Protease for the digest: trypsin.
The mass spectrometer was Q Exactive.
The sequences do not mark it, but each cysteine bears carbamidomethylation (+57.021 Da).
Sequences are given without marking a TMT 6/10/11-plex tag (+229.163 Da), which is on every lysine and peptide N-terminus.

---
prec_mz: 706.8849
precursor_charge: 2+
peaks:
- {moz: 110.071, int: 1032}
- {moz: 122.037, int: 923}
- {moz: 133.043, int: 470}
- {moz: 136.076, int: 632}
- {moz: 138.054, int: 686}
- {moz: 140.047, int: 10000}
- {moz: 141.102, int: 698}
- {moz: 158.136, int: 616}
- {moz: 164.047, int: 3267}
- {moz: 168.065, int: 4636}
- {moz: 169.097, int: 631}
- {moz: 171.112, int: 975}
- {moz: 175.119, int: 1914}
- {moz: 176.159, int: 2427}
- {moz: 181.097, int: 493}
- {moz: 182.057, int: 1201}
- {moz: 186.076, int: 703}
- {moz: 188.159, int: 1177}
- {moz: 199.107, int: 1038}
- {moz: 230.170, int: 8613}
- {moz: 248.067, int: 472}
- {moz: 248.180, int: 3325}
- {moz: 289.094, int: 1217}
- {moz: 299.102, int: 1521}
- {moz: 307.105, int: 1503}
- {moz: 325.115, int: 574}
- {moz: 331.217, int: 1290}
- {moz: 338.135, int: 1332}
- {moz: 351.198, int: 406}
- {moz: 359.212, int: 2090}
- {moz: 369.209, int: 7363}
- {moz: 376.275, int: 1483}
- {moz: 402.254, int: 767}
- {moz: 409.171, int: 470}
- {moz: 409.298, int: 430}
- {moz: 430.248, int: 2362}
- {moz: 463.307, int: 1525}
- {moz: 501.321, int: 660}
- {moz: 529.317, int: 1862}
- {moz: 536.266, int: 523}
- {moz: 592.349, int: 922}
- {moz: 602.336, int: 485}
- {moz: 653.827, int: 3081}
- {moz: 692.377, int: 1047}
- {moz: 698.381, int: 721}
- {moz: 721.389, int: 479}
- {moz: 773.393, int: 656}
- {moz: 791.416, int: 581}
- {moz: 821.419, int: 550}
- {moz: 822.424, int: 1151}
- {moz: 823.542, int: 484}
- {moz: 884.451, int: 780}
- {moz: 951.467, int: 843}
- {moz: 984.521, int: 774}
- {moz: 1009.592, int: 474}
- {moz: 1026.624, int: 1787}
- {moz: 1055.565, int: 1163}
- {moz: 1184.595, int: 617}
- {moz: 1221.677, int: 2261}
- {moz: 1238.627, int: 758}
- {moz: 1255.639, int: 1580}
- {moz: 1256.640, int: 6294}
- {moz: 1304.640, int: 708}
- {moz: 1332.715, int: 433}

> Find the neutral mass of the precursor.
1411.755 Da [(m/z − 1.00728) × 2].

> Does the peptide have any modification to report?
No, none.

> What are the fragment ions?
* 376.275 = y(1) +K
* 463.307 = y(2) +S
* 592.349 = y(3) +E
* 721.389 = y(4) +E
* 884.451 = y(5) +Y
* 359.212 = b(1) +E
* 430.248 = b(2) +A
* 529.317 = b(3) +V
* 692.377 = b(4) +Y
* 821.419 = b(5) +E
* 331.217 = a(1)
* 402.254 = a(2)
* 501.321 = a(3)
* 136.076 = immonium Y
* 230.170 = intact tag

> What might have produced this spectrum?
EAVYEESK
Match probability: 99%

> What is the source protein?
Titin-like (NEMVEDRAFT_v1g198679, A7RL36), residues 284 to 291.